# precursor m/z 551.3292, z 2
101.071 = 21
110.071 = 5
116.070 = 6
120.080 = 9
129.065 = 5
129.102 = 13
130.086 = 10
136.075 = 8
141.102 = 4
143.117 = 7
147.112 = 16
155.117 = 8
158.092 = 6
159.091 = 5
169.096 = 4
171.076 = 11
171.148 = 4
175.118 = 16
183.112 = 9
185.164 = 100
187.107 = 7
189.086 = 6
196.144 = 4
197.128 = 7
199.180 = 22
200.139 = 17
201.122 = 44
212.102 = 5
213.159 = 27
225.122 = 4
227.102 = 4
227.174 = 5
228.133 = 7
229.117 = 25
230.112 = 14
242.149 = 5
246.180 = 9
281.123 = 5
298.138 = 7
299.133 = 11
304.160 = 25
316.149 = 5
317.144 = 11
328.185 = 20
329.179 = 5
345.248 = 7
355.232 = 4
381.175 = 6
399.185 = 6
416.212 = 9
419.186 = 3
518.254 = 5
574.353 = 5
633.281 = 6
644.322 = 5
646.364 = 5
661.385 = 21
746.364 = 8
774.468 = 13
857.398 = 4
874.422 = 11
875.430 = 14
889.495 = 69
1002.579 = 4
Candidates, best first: {"VIDISTQVVK": "secure, 99%"}
Modified residues: none; Elemental formula: C49H88N12O16; Mass error: -0.3 ppm; Cleavages seen: 8 of 9; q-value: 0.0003; Species: Brugia malayi; Residues whose order the peaks leave open: T6-Q7
Annotated peaks: 101.07 (immonium Q); 129.10 (y1-H2O); 130.09 (y1-NH3); 147.11 (y1); 185.16 (a2); 213.16 (b2); 246.18 (y2); 298.14 (internal DIS-H2O); 299.13 (internal STQ-H2O); 316.15 (internal DIS); 317.14 (internal STQ); 328.19 (b3); 329.18 (internal TQV); 345.25 (y3); 416.21 (internal STQV); 574.35 (y5); 661.39 (y6); 774.47 (y7); 889.50 (y8); 1002.58 (y9)
Likely also present: IIQLDVDER (2+), giving 175.12 (y1); 227.17 (b2); 304.16 (y2); 355.23 (b3); 419.19 (y3); 518.25 (y4); 633.28 (y5); 746.36 (y6); 874.42 (y7)

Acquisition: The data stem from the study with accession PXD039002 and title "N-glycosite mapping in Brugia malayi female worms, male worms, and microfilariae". Species sampled: Brugia malayi. The sample: material: microfilariae; time: microfilariae; treatment: PNGase F deglycosylation in 18O water; extract: total tryptic peptides (no enrichment). Cleaved with trypsin. Fragment spectra were generated by HCD and measured on Q Exactive.